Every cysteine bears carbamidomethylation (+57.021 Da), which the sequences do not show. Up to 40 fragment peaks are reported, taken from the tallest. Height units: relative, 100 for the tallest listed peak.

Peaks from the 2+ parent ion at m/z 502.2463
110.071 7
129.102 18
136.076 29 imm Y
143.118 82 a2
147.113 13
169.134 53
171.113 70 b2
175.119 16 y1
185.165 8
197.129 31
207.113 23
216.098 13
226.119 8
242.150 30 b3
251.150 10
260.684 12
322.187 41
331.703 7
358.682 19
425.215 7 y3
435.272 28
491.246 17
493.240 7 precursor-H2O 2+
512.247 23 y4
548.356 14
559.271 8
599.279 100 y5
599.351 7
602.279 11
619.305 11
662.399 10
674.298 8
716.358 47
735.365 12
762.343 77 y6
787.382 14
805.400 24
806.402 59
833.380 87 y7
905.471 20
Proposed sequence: GLAYSSYSR
Chance of being right: 0.99
Other candidates: none
Elemental formula: C44H66N12O15
Calculated mass: 1002.4771 Da
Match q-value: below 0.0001
From protein: Zinc protease-like protein (SMUL_1087, A0AA86DXR4)
Location: 286-294
Taxon: Sulfurospirillum multivorans
Residues the ladder does not order: G1-L2, Y7-S8
Further peaks fit a co-eluting peptide: ALHIINQPQDQTK, charge 3, m/z 502.61; its peaks: y1 147.113, b3 322.187, b4 435.272, y4 491.246, b5 548.356, y5 619.305, b6 662.399, y6 716.358

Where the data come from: The study's record names Sulfurospirillum multivorans and Sulfurospirillum cavolei NBRC 109482. The enzyme used for digestion was trypsin. Acquired on Orbitrap Fusion with HCD.